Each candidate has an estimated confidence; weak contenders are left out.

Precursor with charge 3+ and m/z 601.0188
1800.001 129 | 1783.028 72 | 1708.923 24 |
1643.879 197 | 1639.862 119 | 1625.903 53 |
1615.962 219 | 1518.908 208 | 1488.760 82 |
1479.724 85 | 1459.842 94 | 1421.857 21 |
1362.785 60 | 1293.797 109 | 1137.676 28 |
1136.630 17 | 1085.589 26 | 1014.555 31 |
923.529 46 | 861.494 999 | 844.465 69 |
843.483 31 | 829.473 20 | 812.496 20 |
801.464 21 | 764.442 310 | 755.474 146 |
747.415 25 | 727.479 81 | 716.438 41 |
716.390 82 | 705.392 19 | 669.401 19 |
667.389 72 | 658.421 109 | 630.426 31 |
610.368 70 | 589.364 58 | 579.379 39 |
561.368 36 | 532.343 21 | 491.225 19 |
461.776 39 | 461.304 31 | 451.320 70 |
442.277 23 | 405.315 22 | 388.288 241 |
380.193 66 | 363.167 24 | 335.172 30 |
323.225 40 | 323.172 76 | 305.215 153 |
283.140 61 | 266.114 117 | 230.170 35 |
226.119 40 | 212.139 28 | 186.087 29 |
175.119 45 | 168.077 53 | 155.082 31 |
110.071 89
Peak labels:
- y1, 175.119
- y4, 442.277
- y6, 610.368
- y7, 667.389
- y8, 764.442
- y9, 861.494
- y10, 1293.797
- y11, 1421.857
- y12, 1518.908
- y13, 1615.962
- b2, 186.087
- b3, 283.140
- b4, 380.193
- y8-NH3, 747.415
- y9-NH3, 844.465
- b2-H2O, 168.077
- b3-NH3, 266.114
- b4-NH3, 363.167
- b5-NH3, 491.225
- b6-NH3, 923.529
- b6-H2O^2, 461.776
- int GP, 155.082
- int PQ, 226.119
- int PPQ, 323.172
- int QK[TMTpro], 561.368
- int PQK[TMTpro], 658.421
- int PPQK[TMTpro], 755.474
- intact tag, 305.215
Possible peptides:
#1 QGPPQK[TMTpro]PPGPAGPIR [0.99]
Elemental formula: C75[13C]7H134N22[15N]2O21
Backbone bonds with an ion: 10 of 14
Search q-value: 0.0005
Protein: Synapsin-1 (Syn1, P09951)
Position in protein: 586-600
Protein's organism: Rattus norvegicus

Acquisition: Sample species: Rattus norvegicus. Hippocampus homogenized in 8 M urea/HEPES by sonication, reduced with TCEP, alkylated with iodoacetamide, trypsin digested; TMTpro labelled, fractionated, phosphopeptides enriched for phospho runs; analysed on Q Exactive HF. Conditions of this sample: material: hippocampus; time: young adult (8 weeks old at start); tmt mix: ethanol gavage and water gavage rats; fraction: 1. Cleaved with trypsin. The instrument was Q Exactive HF.